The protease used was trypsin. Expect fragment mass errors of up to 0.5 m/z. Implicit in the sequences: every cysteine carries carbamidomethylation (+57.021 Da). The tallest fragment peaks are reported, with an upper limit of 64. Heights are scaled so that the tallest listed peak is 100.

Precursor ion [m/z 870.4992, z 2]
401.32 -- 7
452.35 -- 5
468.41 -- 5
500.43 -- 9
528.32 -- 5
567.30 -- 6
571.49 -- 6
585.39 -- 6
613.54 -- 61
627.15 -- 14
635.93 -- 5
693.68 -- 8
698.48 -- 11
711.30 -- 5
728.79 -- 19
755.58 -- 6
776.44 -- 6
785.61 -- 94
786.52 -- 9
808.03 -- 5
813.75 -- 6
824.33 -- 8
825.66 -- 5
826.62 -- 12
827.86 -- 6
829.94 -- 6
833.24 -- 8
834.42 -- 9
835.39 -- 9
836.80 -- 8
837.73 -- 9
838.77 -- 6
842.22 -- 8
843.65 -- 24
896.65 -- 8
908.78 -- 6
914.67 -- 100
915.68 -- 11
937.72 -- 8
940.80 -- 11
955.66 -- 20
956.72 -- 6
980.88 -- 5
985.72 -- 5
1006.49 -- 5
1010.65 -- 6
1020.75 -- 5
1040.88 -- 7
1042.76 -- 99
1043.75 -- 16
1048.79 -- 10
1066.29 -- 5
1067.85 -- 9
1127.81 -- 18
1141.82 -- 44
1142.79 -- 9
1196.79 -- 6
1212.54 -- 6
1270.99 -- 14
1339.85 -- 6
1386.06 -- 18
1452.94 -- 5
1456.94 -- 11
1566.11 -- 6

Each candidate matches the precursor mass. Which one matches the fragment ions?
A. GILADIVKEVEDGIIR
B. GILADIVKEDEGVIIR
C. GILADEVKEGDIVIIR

C - GILADEVKEGDIVIIR.

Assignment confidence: 0.99
Fragment ions: [(401.32, "y3"), (500.43, "y4"), (613.54, "y5"), (785.61, "y7"), (914.67, "y8"), (1042.76, "y9"), (1141.82, "y10"), (1270.99, "y11"), (635.93, "y11++"), (1386.06, "y12"), (693.68, "y12++"), (1456.94, "y13"), (842.22, "y15++"), (698.48, "b7"), (826.62, "b8"), (955.66, "b9"), (1127.81, "b11"), (1339.85, "b13"), (1452.94, "b14"), (1566.11, "b15"), (896.65, "y8-H2O"), (627.15, "y11-H2O++"), (452.35, "b5-H2O"), (937.72, "b9-H2O"), (728.79, "y6 or y13++"), (786.52, "y7 isotope"), (915.68, "y8 isotope"), (956.72, "b9 isotope"), (1043.75, "y9 isotope"), (1142.79, "y10 isotope")]